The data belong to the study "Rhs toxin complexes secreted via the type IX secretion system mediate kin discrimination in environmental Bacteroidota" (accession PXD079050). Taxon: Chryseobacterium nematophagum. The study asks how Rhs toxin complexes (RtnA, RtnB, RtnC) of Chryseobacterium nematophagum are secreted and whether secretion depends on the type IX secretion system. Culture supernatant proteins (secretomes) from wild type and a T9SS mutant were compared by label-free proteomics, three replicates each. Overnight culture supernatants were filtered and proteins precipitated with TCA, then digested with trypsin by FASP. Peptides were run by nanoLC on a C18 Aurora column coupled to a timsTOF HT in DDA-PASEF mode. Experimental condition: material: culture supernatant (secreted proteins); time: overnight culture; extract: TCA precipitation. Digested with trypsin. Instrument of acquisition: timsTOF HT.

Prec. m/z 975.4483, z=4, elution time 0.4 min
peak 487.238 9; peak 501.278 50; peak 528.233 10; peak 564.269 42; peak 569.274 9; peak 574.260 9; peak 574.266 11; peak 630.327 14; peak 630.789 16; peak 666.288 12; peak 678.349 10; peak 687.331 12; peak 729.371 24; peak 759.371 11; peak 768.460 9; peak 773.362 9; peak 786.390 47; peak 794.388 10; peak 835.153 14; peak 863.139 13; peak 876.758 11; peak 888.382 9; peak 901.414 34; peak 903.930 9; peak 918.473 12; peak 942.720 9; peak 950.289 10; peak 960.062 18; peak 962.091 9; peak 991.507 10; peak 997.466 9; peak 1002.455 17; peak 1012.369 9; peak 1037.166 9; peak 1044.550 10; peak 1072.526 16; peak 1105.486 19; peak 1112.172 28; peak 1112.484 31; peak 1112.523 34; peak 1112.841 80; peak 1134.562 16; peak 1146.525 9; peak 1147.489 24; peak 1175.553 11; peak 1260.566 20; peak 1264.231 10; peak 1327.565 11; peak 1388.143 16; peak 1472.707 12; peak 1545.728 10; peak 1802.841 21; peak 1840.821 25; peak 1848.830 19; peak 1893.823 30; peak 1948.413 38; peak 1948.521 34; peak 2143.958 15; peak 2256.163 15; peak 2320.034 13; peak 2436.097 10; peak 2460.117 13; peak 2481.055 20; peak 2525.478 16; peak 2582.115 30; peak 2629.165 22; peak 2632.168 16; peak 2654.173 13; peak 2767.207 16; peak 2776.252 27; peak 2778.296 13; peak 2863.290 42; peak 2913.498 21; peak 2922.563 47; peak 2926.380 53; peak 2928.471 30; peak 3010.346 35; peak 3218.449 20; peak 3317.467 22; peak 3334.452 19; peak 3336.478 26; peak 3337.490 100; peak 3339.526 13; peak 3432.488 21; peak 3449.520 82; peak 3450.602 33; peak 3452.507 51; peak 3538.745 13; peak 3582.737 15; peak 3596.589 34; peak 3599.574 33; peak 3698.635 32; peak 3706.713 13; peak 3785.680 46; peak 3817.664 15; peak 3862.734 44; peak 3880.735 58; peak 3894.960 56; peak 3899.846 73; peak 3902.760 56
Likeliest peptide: ISTFDPNNFSFGNTFTDHMIIC[Carbamidomethyl]EYEN[Deamidated]GKWGEVK (prob. 0.25) / something unlisted (prob. 0.75)
Annotation:
564.269,b5+
918.473,y8+
997.466,y16++
1840.821,y31-H2O++
2629.165,y22+
2776.252,y23+
2863.290,y24+
3010.346,y25+
3317.467,y28-H2O+
3432.488,y29-H2O+
3449.520,b29-H2O+
3698.635,y31+
3785.680,y32+